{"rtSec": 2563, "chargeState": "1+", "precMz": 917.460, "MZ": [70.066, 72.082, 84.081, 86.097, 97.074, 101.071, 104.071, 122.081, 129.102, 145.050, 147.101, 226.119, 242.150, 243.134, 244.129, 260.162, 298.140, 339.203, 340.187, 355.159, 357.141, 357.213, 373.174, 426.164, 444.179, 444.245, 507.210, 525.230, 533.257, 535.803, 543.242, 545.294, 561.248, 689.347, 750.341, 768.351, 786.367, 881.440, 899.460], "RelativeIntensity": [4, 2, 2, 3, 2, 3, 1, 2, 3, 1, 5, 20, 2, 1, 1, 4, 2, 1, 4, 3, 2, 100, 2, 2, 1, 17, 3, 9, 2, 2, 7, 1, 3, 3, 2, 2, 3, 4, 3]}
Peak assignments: 260.162 = y2 +QI; 357.213 = y3 +P; 444.245 = y4 +S; 545.294 = y5 +T; 689.347 = y7 +GS; 373.174 = b4; 561.248 = b6 +TS; 786.367 = b8 +PQ; 242.150 = y2-H2O; 339.203 = y3-H2O; 355.159 = b4-H2O; 543.242 = b6-H2O; 768.351 = b8-H2O; 533.257 = a6; 899.460 = precursor-H2O; 226.119 = int PQ; 70.066 = immonium P; 72.082 = immonium V; 86.097 = immonium L/I; 101.071 = immonium Q
Leading candidate: VEGSTSPQI (99%)
Modifications: none
Theoretical neutral mass: 916.4502 Da
Share of listed intensity explained: 79%
From protein: Cold shock domain-containing protein E1 (CSDE1, O75534)
Location: 477-485
Organism: Homo sapiens
Neutral mass: 916.453 Da
Stretches of unproven order: V1-E2, G3-S4

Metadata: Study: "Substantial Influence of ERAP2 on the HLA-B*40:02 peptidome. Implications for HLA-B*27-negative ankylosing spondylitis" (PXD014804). The sample under study is from Homo sapiens. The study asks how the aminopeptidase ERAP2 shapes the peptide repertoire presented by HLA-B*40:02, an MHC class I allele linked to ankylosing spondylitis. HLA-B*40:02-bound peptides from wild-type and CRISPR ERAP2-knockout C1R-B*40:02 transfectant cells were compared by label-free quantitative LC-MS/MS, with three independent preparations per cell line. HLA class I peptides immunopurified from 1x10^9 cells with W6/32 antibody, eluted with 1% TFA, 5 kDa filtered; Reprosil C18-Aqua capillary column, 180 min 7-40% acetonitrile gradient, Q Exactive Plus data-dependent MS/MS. Sample conditions: strain: HMy2.C1R transfected with HLA-B*40:02; material: B lymphoblastoid cells; extract: HLA class I-bound peptides (W6/32 immunoaffinity, acid elution). Enzyme field: none; sample not digested. MS2 fragmentation method: HCD.